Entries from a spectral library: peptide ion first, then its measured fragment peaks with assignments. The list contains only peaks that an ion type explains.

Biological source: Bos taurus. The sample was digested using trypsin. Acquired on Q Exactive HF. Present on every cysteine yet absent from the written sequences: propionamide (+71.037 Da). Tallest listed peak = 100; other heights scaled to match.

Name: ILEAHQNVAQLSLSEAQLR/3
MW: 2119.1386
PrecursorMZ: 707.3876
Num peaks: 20
171.112 11 int. VA
175.119 21 y1+
199.180 38 a2+
200.102 15 int. AQ
201.123 21 int. LS
227.175 18 b2+
453.244 14 b8++
487.299 21 y4+
564.319 10 b5+
616.336 24 y5+
692.361 10 b6+
703.377 100 y6+
806.409 16 b7+
816.455 48 y7+
903.490 81 y8+
905.482 32 b8+
976.522 36 b9+
1016.569 20 y9+
1104.566 21 b10+
1144.622 14 y10+
Confidence: 99%

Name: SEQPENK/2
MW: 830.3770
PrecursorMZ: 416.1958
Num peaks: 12
60.045 42 a1+
84.081 32 immonium K-NH3
101.071 100 immonium Q
129.102 37 y1-H2O+
189.087 94 a2+
217.081 66 b2+
261.156 42 y2+
299.152 38 y5-H2O++
345.139 26 b3+
487.249 86 y4+
597.298 33 y5-H2O+
598.284 29 y5-NH3+
Confidence: 95%

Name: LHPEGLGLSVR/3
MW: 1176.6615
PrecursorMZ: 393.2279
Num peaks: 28
84.045 4 immonium E-H2O
86.097 100 immonium L/I
110.071 13 immonium H
112.087 3 immonium R-NH3
143.118 21 int. GL-CO
171.113 5 int. GL
175.119 24 y1+
199.107 2 int. PE-CO
223.155 4 a2+
227.103 4 int. PE
228.135 3 int. GLG
251.150 24 b2+
257.161 4 y2-NH3+
274.188 8 y2+
284.123 18 int. PEG
344.191 3 y3-NH3+
361.219 62 y3+
364.164 3 int. HPE
397.206 5 int. PEGL
454.227 7 int. PEGLG
474.301 11 y4+
477.240 3 b4+
506.274 3 a5+
514.305 2 y5-NH3+
531.324 37 y5+
534.266 20 b5+
647.352 5 b6+
704.375 13 b7+
Confidence: 99%